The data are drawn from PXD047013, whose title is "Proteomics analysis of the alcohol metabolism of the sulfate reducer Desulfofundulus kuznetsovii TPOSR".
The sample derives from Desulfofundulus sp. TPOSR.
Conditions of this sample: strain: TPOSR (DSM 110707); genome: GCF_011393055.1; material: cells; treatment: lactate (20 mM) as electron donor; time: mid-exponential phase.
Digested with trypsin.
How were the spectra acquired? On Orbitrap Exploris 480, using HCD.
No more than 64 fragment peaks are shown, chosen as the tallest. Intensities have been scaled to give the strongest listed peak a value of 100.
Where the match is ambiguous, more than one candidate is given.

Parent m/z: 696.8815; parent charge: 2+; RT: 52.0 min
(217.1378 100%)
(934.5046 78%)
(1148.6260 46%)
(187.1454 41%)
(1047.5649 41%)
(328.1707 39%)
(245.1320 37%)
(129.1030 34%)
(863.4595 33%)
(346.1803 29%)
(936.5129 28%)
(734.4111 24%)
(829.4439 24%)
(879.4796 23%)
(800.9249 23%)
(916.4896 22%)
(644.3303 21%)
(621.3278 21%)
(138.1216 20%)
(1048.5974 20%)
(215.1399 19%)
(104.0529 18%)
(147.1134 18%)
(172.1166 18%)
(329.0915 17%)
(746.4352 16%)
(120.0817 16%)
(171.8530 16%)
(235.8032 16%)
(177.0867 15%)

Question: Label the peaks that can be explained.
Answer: 147.1134 is y1+ +K | 621.3278 is y5+ | 734.4111 is y6+ +I | 863.4595 is y7+ +E | 934.5046 is y8+ +A | 1047.5649 is y9+ +L | 1148.6260 is y10+ +T | 245.1320 is b2+ +ML | 346.1803 is b3+ +T | 129.1030 is y1-H2O+ | 916.4896 is y8-H2O+ | 328.1707 is b3-H2O+ | 217.1378 is a2+ | 187.1454 is internal LT-CO | 215.1399 is internal LT | 104.0529 is Imm-M

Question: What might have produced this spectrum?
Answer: MLTLAEIMETIK
Chance of being right: 99%